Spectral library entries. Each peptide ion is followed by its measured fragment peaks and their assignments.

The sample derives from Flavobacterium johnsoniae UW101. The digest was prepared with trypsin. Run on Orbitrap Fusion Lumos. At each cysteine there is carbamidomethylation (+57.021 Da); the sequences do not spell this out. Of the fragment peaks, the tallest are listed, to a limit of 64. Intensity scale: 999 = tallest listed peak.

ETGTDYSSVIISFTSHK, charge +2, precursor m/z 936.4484
159.075|161 [internal TG]
169.133|461
175.118|204
185.091|190
186.087|178
195.075|287
197.127|450
203.102|150 [a2]
212.102|110
213.086|256 [b2-H2O]
225.097|175 [internal SH]
231.097|155 [b2]
251.101|177 [internal YS]
256.091|283 [internal GTD-H2O]
266.160|264 [y2-H2O]
274.102|147 [internal GTD]
284.170|579 [y2]
286.139|318
310.211|139
353.144|473
357.139|176
371.154|281 [b4-H2O]
371.202|396 [y3]
375.150|124 [internal TGTD]
387.222|157 [internal SSVI]
391.191|144
422.165|104
437.285|228
439.254|126
440.176|124
465.279|201
468.170|701
472.250|475 [y4]
473.211|302 [internal FTSH]
486.181|485 [b5-H2O]
518.265|203
532.247|110
534.215|127
542.234|139
617.334|166
619.317|318 [y5]
649.243|204 [b6-H2O]
688.338|136 [y6-H2O]
706.348|999 [y6]
716.402|189
819.431|819 [y7]
879.464|194
909.491|162
914.506|147 [y8-H2O]
932.515|729 [y8]
993.504|230
1031.580|339 [y9]
1064.543|547
1118.614|564 [y10]
1179.569|401
1205.643|697 [y11]
1246.523|213
1250.605|400
1361.558|215
1368.706|255 [y12]
1379.643|587
1474.630|129
1483.737|177 [y13]
1492.728|516
Est. probability: 99%

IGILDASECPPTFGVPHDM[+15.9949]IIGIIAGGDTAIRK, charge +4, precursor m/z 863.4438
171.112|133 [b2]
199.070|78
229.117|87 [internal LD]
235.118|102 [internal PH]
239.174|115
278.149|68 [internal PPT-H2O]
284.196|334 [b3]
296.159|101 [internal PPT]
300.154|96 [internal LDA]
350.145|75 [internal PHD]
357.175|136
369.174|65
369.285|92
377.111|77 [internal SEC]
385.133|119
409.228|112 [y8++]
444.747|93 [y9++]
460.286|142
470.259|136
474.729|108
487.335|81 [y4]
497.179|74 [internal PHDM[+15.9949]]
512.307|66 [b5]
548.247|302
571.320|124
588.380|371 [y5]
590.791|181
599.316|280 [internal PPTFGV]
604.790|144
610.261|78 [internal PHDM[+15.9949]I]
659.348|77
689.356|144
689.839|132
690.348|136
703.407|93 [y6]
723.351|69 [internal PHDM[+15.9949]II]
732.889|78
760.421|136 [y7]
780.370|87
800.424|65 [y8-NH3]
817.448|999 [y8]
873.466|75
888.485|978 [y9]
893.452|84
915.512|130 [y18-CH4SO++]
941.437|75 [b9-H2O]
947.510|149 [y18++]
948.010|192 [y18++ isotope]
959.450|89 [b9]
1001.568|541 [y10]
1114.649|86 [y11]
1171.672|490 [y12]
1198.144|77 [y23++]
1198.627|110
1214.666|118 [y24-CH4SO++]
1215.166|330 [y24-CH4SO++ isotope]
1246.659|120 [y24++]
1247.164|243 [y24++ isotope]
1284.756|224 [y13]
1379.673|79
1480.879|82 [y15-CH4SO]
1596.893|65
1830.018|82 [y18-CH4SO]
1894.005|85 [y18]
Est. probability: 99%

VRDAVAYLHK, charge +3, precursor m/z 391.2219
110.070|582 [immonium H]
112.111|30
120.080|115 [b2-NH3++]
129.101|143 [y1-H2O]
130.085|81 [y1-NH3]
136.075|377 [immonium Y]
143.117|27
147.112|165 [y1]
156.076|161
166.060|57
169.132|65
175.118|46
177.135|54
193.097|26
199.112|37
207.112|110 [internal AY-CO]
207.625|118
213.128|169
223.154|74 [internal LH-CO]
225.195|40
234.122|88
235.107|76 [internal AY]
239.149|237 [b2-NH3]
248.149|41
248.647|51
249.134|34
251.149|334 [internal LH]
256.175|240 [b2]
257.159|322
266.160|373 [y2-H2O]
269.160|53
272.134|34 [internal RD]
274.186|98
280.662|28 [y4++]
284.170|526 [y2]
299.218|78
303.211|26
307.176|28
343.171|34 [internal RDA]
370.219|41
371.165|112
371.202|588 [b3]
383.276|36
396.201|40
397.254|223 [y3]
414.211|151 [internal YLH]
414.244|174 [a4]
425.214|43 [b4-NH3]
432.223|31
442.239|999 [b4]
457.254|98
485.247|90 [internal AYLH]
492.283|28
503.258|40
513.273|65 [b9++]
513.312|228 [a5]
541.307|332 [b5]
560.316|201 [y4]
584.348|94 [a6]
602.328|30
603.331|36
612.343|122 [b6]
631.353|286 [y5]
747.408|39
Est. probability: 99%

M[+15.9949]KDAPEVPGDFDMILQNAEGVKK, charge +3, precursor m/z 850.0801
184.107|73
199.106|112 [internal PE-CO]
212.138|125 [b2-CH4SO]
217.135|72
227.101|522 [internal PE]
263.101|81 [internal DF]
270.107|605 [internal PGD]
272.124|63
275.206|276 [y2]
276.135|112 [b2]
298.138|102 [internal APE]
298.175|76
309.154|72
326.170|280 [internal PEV]
327.165|94 [b3-CH4SO]
343.159|190
372.151|62 [internal NAEG]
378.128|69 [internal DFD]
389.179|120
391.162|159 [b3]
398.203|147 [b4-CH4SO]
413.165|106 [internal DAPE]
417.175|145 [internal PGDF]
427.227|89 [internal LQNA]
431.295|327 [y4]
462.199|202 [b4]
483.178|72
486.197|78
512.231|102
514.190|199
532.201|999 [internal PGDFD]
549.229|73
560.336|150 [y5]
587.242|144
595.271|85 [internal PEVPGD]
631.374|232 [y6]
663.241|176 [internal PGDFDM]
688.293|216 [b6]
698.316|67
716.322|88
723.362|302 [b7-CH4SO]
745.415|391 [y7]
748.328|61
759.366|109 [a7]
769.351|72 [b7-H2O]
776.321|143
787.360|657 [b7]
855.466|75 [y8-H2O]
856.447|343 [y8-NH3]
857.361|72
873.472|350 [y8]
881.437|151 [y16++]
969.536|73 [y9-NH3]
986.556|779 [y9]
1056.468|65 [b10]
1082.616|66 [y10-NH3]
1099.639|255 [y10]
1230.674|238 [y11]
1318.547|93 [b12]
1345.698|103 [y12]
1385.597|75 [b13-CH4SO]
1449.599|62 [b13]
1493.777|62
1761.865|257 [y16]
Est. probability: 99%

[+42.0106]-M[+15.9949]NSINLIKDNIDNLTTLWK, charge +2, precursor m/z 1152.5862
159.091|561 [immonium W]
185.091|149
191.498|95
194.091|107
207.817|100
216.057|95
222.086|221
228.133|279 [internal IN]
233.855|95
240.096|145 [b2-CH4SO]
255.885|93
262.083|105
268.243|104
286.084|359 [b2-H2O]
287.069|107 [b2-NH3]
288.169|256
298.154|141
304.095|120 [b2]
309.118|218
315.165|187 [internal NSI]
316.165|198 [y2-NH3]
327.128|224 [b3-CH4SO]
333.190|999 [y2]
341.217|148 [internal INL]
343.159|122 [internal DNI]
355.106|156
373.116|651 [b3-H2O]
391.126|500 [b3]
422.201|136
441.178|120
446.275|326 [y3]
449.077|107
449.249|105
459.187|118
486.200|291 [b4-H2O]
547.322|530 [y4]
554.250|145
586.277|116
618.251|310 [b5]
648.367|375 [y5]
667.337|410 [b6-CH4SO]
685.309|159
713.326|259 [b6-H2O]
731.335|880 [b6]
732.545|108
761.451|220 [y6]
813.405|178
844.414|142 [b7]
875.493|357 [y7]
921.457|163 [b16-NH3++]
990.519|270 [y8]
996.517|141
1110.572|131
1111.573|189
1128.583|241
1141.113|124
1217.650|203 [y10]
1218.633|166
1238.653|153
1332.675|451 [y11]
1460.769|520 [y12]
1573.861|182 [y13]
1574.842|223
1800.952|148
Est. probability: 99%